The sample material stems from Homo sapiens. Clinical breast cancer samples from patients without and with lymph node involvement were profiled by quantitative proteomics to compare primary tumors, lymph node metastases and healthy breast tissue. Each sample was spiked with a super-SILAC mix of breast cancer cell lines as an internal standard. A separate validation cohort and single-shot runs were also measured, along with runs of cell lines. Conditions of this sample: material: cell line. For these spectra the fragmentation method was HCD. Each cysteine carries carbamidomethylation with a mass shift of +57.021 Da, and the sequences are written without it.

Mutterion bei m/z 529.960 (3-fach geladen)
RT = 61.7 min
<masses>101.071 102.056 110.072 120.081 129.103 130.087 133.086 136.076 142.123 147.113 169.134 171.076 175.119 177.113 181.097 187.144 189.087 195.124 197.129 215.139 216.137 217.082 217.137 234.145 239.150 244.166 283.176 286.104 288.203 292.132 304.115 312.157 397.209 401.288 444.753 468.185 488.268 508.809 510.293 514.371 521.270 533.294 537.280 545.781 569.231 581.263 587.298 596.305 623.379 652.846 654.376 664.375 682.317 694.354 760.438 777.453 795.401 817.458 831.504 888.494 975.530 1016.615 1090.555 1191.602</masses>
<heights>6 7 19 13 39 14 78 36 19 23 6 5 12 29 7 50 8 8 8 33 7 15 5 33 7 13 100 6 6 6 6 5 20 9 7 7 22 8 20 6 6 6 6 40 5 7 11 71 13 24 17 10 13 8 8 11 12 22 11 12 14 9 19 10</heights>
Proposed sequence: [Acetyl]-LKITDSAGHILYSK
Chance of being right: 90%
Molecular formula: C72H118N18O22
Calculated monoisotopic mass: 1586.8668 Da
Explained intensity: 56%
Bonds covered: 12 of 13
Protein's organism: Homo sapiens
Observed mass: 1586.858 Da
Fragment matches: 147.113 [y1], 234.145 [y2], 397.209 [y3], 510.293 [y4], 623.379 [y5], 760.438 [y6], 817.458 [y7], 888.494 [y8], 444.753 [y8++], 975.530 [y9], 488.268 [y9++], 1090.555 [y10], 545.781 [y10++], 1191.602 [y11], 596.305 [y11++], 652.846 [y12++], 129.103 [y1-H2O], 130.087 [y1-NH3], 216.137 [y2-H2O], 587.298 [y11-H2O++], 187.144 [internal IT-CO], 189.087 [internal TD-CO], 197.129 [internal IT-H2O], 215.139 [internal IT], 217.082 [internal TD], 286.104 [internal TDS-H2O], 304.115 [internal TDS], 110.072 [imm. H], 136.076 [imm. Y]